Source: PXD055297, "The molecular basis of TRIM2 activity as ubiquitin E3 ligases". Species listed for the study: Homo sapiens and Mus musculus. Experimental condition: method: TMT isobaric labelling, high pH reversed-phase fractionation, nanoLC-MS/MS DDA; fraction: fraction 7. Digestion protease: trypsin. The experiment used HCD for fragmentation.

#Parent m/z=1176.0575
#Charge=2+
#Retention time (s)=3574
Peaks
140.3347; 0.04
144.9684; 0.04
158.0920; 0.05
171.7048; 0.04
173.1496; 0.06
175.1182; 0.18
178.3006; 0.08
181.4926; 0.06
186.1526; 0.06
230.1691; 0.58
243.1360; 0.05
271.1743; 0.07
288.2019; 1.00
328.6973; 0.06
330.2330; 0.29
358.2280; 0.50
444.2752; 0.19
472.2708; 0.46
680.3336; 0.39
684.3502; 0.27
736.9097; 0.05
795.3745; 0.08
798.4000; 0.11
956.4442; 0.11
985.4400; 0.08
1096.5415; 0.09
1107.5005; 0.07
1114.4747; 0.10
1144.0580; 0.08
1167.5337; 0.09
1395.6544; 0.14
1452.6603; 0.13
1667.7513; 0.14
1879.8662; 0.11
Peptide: [TMT6plex]-QNPDNTGPALEW[Trp->Kynurenin]DNYDLR (high, 90%)
Mods: a TMT 6/10/11-plex tag on the N-terminus and oxidation to kynurenine on W12 | Precursor error: -1.0 ppm | Share of listed intensity explained: 85% | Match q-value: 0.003 | Source protein: E3 SUMO-protein ligase RanBP2 (Ranbp2, Q9ERU9) | Taxon: Mus musculus | Measured neutral mass: 2350.100 Da | Order not shown by the fragments: P3-D4, P8-L10, N14-D16
Matched peaks:
288.2019,y(2)
230.1691,whole tag
358.2280,b(1)
472.2708,b(2)
680.3336,y(5)
330.2330,a(1)
684.3502,b(4)
444.2752,a(2)
175.1182,y(1)
1395.6544,y(11)
1667.7513,y(14)
1452.6603,y(12)
1879.8662,y(16)
798.4000,b(5)
1114.4747,y(8)
1167.5337,parent-NH3++
985.4400,y(7)
795.3745,y(6)
271.1743,y(2)-NH3
158.0920,y(1)-NH3